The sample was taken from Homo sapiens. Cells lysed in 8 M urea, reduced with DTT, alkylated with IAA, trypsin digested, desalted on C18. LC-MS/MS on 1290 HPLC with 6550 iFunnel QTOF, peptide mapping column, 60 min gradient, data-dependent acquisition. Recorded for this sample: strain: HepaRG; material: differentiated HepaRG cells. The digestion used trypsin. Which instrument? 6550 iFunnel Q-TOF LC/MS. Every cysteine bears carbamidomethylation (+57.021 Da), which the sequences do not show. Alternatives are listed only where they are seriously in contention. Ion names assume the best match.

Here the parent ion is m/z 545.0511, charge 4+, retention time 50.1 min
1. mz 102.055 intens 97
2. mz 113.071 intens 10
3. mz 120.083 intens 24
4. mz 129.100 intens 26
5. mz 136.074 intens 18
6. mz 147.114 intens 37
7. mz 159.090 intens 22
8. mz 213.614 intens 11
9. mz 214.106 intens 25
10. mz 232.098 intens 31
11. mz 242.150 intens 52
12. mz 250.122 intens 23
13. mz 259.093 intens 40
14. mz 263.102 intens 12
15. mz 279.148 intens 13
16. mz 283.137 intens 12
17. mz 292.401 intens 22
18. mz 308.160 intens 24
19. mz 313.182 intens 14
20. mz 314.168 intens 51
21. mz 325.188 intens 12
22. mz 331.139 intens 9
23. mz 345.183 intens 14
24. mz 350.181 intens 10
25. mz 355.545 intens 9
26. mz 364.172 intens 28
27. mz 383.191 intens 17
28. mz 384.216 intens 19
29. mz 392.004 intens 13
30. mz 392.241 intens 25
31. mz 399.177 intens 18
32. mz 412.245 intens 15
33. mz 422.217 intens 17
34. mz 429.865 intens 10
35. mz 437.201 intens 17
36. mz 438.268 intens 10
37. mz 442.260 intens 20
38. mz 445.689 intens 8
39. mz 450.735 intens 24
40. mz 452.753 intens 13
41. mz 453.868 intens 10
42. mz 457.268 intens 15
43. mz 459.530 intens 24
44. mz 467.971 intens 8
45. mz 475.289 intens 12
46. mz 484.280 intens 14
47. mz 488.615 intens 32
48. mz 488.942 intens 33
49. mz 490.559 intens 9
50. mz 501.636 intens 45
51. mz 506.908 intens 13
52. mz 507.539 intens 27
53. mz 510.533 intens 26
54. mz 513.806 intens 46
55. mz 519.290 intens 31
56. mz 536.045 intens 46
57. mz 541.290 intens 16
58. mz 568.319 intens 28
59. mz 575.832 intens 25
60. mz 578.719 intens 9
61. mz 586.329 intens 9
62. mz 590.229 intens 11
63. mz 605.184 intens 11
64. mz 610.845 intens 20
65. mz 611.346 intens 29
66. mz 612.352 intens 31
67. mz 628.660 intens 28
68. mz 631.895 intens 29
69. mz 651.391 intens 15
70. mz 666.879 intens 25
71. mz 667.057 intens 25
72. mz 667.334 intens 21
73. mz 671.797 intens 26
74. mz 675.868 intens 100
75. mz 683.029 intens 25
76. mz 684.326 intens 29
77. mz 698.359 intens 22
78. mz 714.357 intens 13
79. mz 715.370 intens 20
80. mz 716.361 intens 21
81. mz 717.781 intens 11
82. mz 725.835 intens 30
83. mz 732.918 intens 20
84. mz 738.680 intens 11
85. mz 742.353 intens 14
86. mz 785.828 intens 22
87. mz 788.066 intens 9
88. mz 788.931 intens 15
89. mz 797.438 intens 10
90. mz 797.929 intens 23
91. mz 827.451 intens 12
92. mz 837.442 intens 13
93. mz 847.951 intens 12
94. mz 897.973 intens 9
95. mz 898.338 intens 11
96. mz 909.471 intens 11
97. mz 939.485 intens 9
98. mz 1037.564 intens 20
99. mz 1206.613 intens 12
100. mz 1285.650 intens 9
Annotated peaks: imm. E (102.06); imm. F (120.08); y1 (147.11); b2 (242.15); internal IEA (314.17); y9^3+ (384.22); b4 (484.28); y12^3+ (488.62); y8^2+ (519.29); y9^2+ (575.83); y10^2+ (611.35); y5 (651.39); y11^2+ (675.87); b6 (714.36); b7 (827.45); y7 (909.47); b8-NH3 (939.49); y8 (1037.56)
Sequence: LQLETEIEALKEELLFMK - 99%
Modified residues: none
Monoisotopic mass: 2176.1701 Da
Precursor error: +2.4 ppm